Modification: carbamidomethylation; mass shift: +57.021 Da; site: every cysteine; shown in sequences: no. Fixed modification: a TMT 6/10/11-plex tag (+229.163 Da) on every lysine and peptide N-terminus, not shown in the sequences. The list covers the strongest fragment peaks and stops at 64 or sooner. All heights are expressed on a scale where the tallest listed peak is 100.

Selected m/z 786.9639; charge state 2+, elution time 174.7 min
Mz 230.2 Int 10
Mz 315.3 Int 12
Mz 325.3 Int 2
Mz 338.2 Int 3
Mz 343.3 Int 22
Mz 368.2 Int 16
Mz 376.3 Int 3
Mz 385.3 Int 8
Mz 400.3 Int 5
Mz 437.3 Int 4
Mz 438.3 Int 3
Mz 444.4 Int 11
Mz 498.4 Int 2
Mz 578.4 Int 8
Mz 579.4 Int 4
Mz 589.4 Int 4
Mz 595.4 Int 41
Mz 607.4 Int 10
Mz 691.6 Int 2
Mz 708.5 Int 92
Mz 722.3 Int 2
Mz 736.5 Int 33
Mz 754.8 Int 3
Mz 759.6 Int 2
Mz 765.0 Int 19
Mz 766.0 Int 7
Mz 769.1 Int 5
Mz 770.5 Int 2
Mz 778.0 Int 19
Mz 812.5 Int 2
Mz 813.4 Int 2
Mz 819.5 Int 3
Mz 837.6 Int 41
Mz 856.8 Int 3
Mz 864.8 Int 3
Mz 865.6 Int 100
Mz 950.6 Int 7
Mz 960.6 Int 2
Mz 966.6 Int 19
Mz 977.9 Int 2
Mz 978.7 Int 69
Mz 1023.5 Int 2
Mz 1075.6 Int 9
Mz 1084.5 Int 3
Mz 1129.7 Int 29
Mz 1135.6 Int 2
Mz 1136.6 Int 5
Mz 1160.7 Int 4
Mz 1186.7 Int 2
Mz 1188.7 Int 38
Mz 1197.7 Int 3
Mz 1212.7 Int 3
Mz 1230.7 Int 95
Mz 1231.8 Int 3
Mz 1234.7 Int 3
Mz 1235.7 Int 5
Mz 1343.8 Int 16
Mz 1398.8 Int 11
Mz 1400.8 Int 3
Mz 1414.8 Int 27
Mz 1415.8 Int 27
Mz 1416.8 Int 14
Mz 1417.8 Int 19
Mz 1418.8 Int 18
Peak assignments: b5 865.6, y10 1230.7, y6 708.5, b6 978.7, y5 595.4, y7 837.6, b8 1188.7, b4 736.5, y9 1129.7, b1 343.3, y8 966.6, p-H2O++ 778.0, y3-NH3 368.2, a1 315.3, b10 1398.8, b2 444.4, b3 607.4, b7 1075.6, y3 385.3, y5-NH3 578.4, a6 950.6, a8 1160.7, b3-H2O 589.4, y10 isotope 1231.8, y7-H2O 819.5, y10-H2O 1212.7, y6-NH3 691.6, b6-H2O 960.6, y4 498.4
Match: ITYEEIPLPIR
Probability correct: 0.99
Modifications: only the fixed ones; Chemical formula: C71[13C]4H122N15[15N]O20; Calculated mass: 1571.9126 Da; Mass error: +0.4 ppm; Share of listed intensity explained: 75%; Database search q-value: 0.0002; Source protein: Bis(monoacylglycero)phosphate synthase CLN5 (CLN5, O75503); Taxon: Homo sapiens; Observed mass: 1571.913 Da; Order not shown by the fragments: P9-I10

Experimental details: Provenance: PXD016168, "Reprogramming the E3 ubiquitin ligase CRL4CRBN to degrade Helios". The sample material stems from Homo sapiens. Recorded for this sample: run type: fraction series; strain: Jurkat; material: cells; health: T-cell acute lymphoblastic leukemia cell line; time: 4 hours; tmt channels: vehicle (DMSO) x3, ALV1 1 µM, ALV2 1 µM; fraction: 7. Cleaved with trypsin. Peptides were fragmented with CID and the spectra were recorded on Orbitrap Fusion Lumos. The fragment scans are low resolution (about ±0.5 m/z).